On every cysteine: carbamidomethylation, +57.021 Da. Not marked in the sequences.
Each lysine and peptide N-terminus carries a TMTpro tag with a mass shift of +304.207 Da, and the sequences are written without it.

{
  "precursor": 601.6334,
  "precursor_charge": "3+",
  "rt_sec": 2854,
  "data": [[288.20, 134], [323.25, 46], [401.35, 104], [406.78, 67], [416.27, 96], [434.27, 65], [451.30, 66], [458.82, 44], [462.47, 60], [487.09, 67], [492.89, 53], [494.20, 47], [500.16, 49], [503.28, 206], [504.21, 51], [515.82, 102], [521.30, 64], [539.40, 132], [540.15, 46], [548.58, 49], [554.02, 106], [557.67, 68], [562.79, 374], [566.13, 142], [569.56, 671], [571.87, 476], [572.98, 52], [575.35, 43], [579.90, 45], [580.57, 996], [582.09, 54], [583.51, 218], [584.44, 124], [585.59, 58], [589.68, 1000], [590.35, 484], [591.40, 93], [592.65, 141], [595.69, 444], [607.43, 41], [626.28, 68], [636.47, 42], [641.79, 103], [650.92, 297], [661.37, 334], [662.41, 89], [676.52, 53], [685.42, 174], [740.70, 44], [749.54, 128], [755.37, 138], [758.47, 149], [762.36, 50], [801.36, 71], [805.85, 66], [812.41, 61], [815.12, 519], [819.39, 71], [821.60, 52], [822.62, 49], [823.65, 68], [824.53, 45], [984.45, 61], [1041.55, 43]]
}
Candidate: AYSEGGDGTASSQIR
Confidence: confident, 99%
Explained intensity: 61% | From protein: Contactin-5 (Cntn5, P97527) | Species: Rattus norvegicus | Order not shown by the fragments: A1-Y2, G6-D7
Annotation:
* 288.20 = y2
* 401.35 = y8-H2O^2
* 416.27 = y3
* 492.89 = b7^2
* 503.28 = y4
* 504.21 = y4 M+1
* 515.82 = y11-H2O^2
* 539.40 = b2
* 562.79 = b9-H2O^2
* 571.87 = b9^2
* 589.68 = y12^2
* 590.35 = y5
* 591.40 = y5 M+1
* 595.69 = precursor-H2O^3
* 607.43 = b10^2
* 626.28 = b3
* 641.79 = b11-H2O^2
* 650.92 = b11^2
* 661.37 = y6
* 662.41 = y6 M+1
* 685.42 = b12-H2O^2
* 749.54 = b13-H2O^2
* 755.37 = b4
* 758.47 = b13^2
* 762.36 = y7
* 812.41 = b5
* 815.12 = b14^2
* 819.39 = y8
* 984.45 = b7
* 1041.55 = b8

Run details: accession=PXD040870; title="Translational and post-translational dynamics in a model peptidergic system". The biological source of the sample is Rattus norvegicus. Sample details: strain: Sprague Dawley; material: supraoptic nucleus (neuronal cell bodies); group: treatments mixed within TMT plex: control and 48 h water deprivation; fraction: 13. Proteins were digested with trypsin. Mass spectrometer Orbitrap Fusion Lumos, fragmentation CID. Fragments were measured at unit resolution, so match them within 0.5 m/z.